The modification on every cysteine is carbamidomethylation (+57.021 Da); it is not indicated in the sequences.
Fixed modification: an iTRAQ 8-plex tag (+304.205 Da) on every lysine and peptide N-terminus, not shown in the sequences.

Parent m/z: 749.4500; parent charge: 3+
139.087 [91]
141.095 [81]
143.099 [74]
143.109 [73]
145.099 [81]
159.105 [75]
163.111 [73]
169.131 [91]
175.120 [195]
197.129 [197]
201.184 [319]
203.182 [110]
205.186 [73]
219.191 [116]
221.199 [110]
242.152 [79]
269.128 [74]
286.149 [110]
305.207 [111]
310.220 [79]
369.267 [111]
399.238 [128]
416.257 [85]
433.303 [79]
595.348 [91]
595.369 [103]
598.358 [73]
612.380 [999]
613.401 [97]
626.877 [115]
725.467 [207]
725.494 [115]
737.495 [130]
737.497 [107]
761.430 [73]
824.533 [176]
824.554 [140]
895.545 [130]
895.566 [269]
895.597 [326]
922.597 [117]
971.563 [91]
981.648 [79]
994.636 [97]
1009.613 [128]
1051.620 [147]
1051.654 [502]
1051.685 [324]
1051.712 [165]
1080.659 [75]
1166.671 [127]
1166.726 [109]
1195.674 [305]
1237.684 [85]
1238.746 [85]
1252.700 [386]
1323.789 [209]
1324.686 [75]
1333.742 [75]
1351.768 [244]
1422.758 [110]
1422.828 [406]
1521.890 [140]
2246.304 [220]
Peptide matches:
1) KGQSADGVAVIPVLQR [firm]
PTMs: only the fixed ones
Theoretical neutral mass: 2245.3368 Da
Precursor mass error: -3.8 ppm
Intensity explained: 53%
Cleavages seen: 12 of 15
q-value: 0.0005
Protein match: Nudix hydrolase domain-containing protein (NUDT5, A0ABI7Z1V7)
Protein positions: 55-70
Species: Felis catus
Order not fixed by the main ion series: G2-Q3, P12-V13, L14-Q15
Annotation:
139.087 [91] unknown
141.095 [81] unknown
143.099 [74] unknown
143.109 [73] unknown
145.099 [81] unknown
159.105 [75] unknown
163.111 [73] unknown
169.131 [91] int PV-CO
175.120 [195] y_1
197.129 [197] int PV
201.184 [319] unknown
203.182 [110] unknown
205.186 [73] unknown
219.191 [116] unknown
221.199 [110] unknown
242.152 [79] unknown
269.128 [74] unknown
286.149 [110] y_2-NH3
305.207 [111] unknown
310.220 [79] unknown
369.267 [111] b_1^2
399.238 [128] y_3-NH3
416.257 [85] y_3
433.303 [79] unknown
595.348 [91] y_5-NH3
595.369 [103] unknown
598.358 [73] b_6^2
612.380 [999] y_5
613.401 [97] unknown
626.877 [115] unknown
725.467 [207] y_6
725.494 [115] unknown
737.495 [130] unknown
737.497 [107] unknown
761.430 [73] unknown
824.533 [176] y_7
824.554 [140] unknown
895.545 [130] unknown
895.566 [269] y_8
895.597 [326] unknown
922.597 [117] b_3
971.563 [91] unknown
981.648 [79] unknown
994.636 [97] y_9
1009.613 [128] b_4
1051.620 [147] unknown
1051.654 [502] y_10
1051.685 [324] unknown
1051.712 [165] unknown
1080.659 [75] b_5
1166.671 [127] y_11
1166.726 [109] unknown
1195.674 [305] b_6
1237.684 [85] unknown
1238.746 [85] unknown
1252.700 [386] b_7
1323.789 [209] unknown
1324.686 [75] unknown
1333.742 [75] b_8-H2O
1351.768 [244] b_8
1422.758 [110] unknown
1422.828 [406] b_9
1521.890 [140] b_10
2246.304 [220] unknown

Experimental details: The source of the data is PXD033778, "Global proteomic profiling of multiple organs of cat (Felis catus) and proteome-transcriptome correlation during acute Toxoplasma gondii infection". The biological material was derived from Felis catus. Conditions of this sample: time: 7 days post-infection. The protein sample was treated with trypsin for digestion. MS instrument: TripleTOF 5600.